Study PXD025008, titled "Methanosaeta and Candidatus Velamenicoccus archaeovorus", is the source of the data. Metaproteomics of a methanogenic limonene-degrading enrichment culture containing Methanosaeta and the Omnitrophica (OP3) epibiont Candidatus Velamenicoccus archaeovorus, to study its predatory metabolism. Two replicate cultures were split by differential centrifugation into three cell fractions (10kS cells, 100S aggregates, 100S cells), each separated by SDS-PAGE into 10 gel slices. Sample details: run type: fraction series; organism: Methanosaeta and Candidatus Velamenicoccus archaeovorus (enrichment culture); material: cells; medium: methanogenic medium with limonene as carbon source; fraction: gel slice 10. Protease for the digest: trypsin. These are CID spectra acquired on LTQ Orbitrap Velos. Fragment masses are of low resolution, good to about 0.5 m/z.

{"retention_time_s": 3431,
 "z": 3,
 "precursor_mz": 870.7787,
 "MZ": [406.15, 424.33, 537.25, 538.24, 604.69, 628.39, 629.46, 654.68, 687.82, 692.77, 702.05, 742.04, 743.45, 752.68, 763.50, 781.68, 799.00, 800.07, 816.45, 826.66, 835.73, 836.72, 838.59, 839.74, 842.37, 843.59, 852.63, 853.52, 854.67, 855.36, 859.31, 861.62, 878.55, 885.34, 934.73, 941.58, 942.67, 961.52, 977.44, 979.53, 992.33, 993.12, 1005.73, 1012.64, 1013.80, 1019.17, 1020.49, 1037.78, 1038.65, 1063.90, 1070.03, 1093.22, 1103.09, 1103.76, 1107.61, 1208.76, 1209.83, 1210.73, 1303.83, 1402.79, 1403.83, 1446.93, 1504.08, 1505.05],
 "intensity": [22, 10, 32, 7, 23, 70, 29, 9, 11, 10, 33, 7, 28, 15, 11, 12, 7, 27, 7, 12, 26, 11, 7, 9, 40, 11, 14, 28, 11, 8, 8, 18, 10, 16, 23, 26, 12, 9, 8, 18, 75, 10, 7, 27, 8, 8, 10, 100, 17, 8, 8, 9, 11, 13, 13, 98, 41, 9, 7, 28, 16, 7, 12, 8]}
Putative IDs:
1) (ac)-PEHMPEDTKPVVPVAVVDPDQLR (0.99)
Modifications: acetylation on the N-terminus
Theoretical neutral mass: 2609.3159 Da
Explained intensity: 74%
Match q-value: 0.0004
Matched peaks:
m/z 406.15: b3
m/z 537.25: b4
m/z 538.24: b4 isotope
m/z 628.39: y5
m/z 629.46: y5 isotope
m/z 654.68: y12++
m/z 702.05: b12++
m/z 743.45: y6
m/z 752.68: y14++
m/z 763.50: b6
m/z 781.68: y21+++
m/z 800.07: b14++
m/z 816.45: y15++
m/z 826.66: b15-H2O++
m/z 835.73: b15++
m/z 842.37: y7
m/z 878.55: b7
m/z 885.34: b16++
m/z 934.73: b17++
m/z 941.58: y8
m/z 942.67: y8 isotope
m/z 961.52: b8-H2O
m/z 979.53: b8
m/z 992.33: b18++
m/z 1012.64: y9
m/z 1013.80: y9 isotope
m/z 1037.78: y19++
m/z 1103.09: y20++
m/z 1107.61: b9
m/z 1208.76: y11
m/z 1209.83: y11 isotope
m/z 1303.83: b11
m/z 1402.79: b12
m/z 1403.83: b12 isotope